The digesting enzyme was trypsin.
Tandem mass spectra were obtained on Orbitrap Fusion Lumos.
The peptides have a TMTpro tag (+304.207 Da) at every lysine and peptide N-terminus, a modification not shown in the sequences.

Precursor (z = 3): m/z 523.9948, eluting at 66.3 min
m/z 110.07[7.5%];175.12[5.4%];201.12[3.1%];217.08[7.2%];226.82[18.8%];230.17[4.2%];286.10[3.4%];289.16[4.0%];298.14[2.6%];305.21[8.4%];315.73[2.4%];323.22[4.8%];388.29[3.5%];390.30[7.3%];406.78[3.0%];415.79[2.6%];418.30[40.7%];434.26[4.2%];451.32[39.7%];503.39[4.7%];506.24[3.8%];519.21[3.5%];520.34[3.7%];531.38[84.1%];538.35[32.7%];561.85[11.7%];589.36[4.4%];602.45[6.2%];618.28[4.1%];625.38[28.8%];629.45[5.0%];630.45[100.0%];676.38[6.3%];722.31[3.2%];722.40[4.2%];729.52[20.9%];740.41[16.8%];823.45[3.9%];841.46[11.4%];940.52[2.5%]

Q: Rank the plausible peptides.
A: IIVVTDSSK
Reliability: very high
Other contenders: none found

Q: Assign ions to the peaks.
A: 451.32 is y1; 538.35 is y2; 625.38 is y3; 740.41 is y4; 841.46 is y5; 940.52 is y6; 418.30 is b1; 531.38 is b2; 630.45 is b3; 729.52 is b4; 520.34 is y2-H2O; 722.40 is y4-H2O; 823.45 is y5-H2O; 390.30 is a1; 503.39 is a2; 602.45 is a3; 201.12 is int VT; 217.08 is int TD; 305.21 is intact tag

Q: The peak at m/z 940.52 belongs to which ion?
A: The peak at m/z 940.52 is assigned to y6, which represents the last 6 residues (VTDSSK), charge 1+.

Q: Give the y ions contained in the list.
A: y1, y2, y3, y4, y5 and y6.

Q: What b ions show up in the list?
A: b1, b2, b3 and b4.